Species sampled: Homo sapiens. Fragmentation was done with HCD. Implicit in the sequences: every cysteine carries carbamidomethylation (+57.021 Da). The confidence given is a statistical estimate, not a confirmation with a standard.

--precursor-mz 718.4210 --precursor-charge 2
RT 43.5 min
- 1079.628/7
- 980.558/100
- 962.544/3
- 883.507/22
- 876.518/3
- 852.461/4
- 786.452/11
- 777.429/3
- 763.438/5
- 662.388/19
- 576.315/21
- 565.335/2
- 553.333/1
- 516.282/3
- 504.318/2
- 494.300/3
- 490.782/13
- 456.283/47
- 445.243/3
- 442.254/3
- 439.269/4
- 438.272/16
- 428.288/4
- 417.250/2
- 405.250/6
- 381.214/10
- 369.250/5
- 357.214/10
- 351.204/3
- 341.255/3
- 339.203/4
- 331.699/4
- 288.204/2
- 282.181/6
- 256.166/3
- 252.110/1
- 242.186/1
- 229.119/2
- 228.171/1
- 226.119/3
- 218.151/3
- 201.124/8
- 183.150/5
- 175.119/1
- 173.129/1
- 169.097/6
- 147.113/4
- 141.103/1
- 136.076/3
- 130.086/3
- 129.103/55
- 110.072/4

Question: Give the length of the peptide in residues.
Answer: Number of residues: 13.

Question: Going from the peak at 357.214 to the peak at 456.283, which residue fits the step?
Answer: They sit 99.069 apart, and that matches valine (V) (residue mass 99.068).

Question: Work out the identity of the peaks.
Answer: 147.113 y1 +K; 351.204 y3 +FG; 576.315 y5 +PQ; 786.452 y7 +PL; 883.507 y8 +P; 442.254 y8++; 980.558 y9 +P; 490.782 y9++; 1079.628 y10 +V; 229.119 b2 +DI; 357.214 b3 +K; 456.283 b4 +V; 553.333 b5 +P; 129.103 y1-H2O; 130.086 y1-NH3; 339.203 b3-H2O; 438.272 b4-H2O; 201.124 a2; 428.288 a4; 226.119 int(PQ); 228.171 int(KV); 242.186 int(IK); 341.255 int(IKV); 405.250 int(PPPL)

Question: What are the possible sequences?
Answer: DIKVPPPLPQFGK (prob. 0.99)

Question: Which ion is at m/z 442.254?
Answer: Identity of m/z 442.254: y8++ - the last 8 residues (PPLPQFGK), charge 2+.

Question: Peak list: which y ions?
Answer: y1, y3, y5, y7, y8, y9 and y10.

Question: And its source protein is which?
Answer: Creatine kinase S-type, mitochondrial (CKMT2, P17540), residues 406 to 418.